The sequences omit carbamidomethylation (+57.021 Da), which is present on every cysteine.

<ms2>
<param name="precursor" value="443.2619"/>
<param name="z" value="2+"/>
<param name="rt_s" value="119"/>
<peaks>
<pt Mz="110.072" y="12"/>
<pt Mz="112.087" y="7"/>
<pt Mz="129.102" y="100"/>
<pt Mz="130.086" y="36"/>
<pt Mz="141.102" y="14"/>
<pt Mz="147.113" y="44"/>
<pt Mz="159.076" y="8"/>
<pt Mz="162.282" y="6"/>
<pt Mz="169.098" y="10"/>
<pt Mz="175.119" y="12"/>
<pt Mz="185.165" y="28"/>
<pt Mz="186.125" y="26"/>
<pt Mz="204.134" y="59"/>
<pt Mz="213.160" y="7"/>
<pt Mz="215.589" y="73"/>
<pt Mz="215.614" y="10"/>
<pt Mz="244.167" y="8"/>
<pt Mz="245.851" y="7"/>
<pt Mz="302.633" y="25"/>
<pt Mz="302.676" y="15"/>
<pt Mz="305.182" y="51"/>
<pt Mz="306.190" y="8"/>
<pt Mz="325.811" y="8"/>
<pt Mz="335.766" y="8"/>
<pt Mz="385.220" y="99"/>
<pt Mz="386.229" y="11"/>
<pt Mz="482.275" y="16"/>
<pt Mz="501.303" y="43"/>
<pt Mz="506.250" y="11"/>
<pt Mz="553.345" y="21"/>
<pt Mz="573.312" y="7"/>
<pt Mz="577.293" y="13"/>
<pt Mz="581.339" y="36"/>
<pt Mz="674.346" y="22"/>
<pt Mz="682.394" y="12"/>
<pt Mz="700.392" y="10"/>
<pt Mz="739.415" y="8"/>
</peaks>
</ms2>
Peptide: RLDPVTGK
Est. probability: 0.99
Cleavages seen: 5 of 7
Marked peaks:
y1-18 129.10
b3 385.22
y2 204.13
y3 305.18
y1 147.11
y5 501.30
y1-17 130.09
b5 581.34
y2-18 186.13
a5 553.35
b4 482.28
b6 682.39
int. TG 159.08
b7 739.42
imm R-17 112.09

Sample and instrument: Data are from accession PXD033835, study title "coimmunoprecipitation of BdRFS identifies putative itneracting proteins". Organism(s): Brachypodium distachyon. Experimental condition: material: leaf; health: healthy; extract: co-immunoprecipitation eluate, in-gel trypsin digest. The sample was digested using trypsin. These are HCD spectra acquired on Q Exactive HF.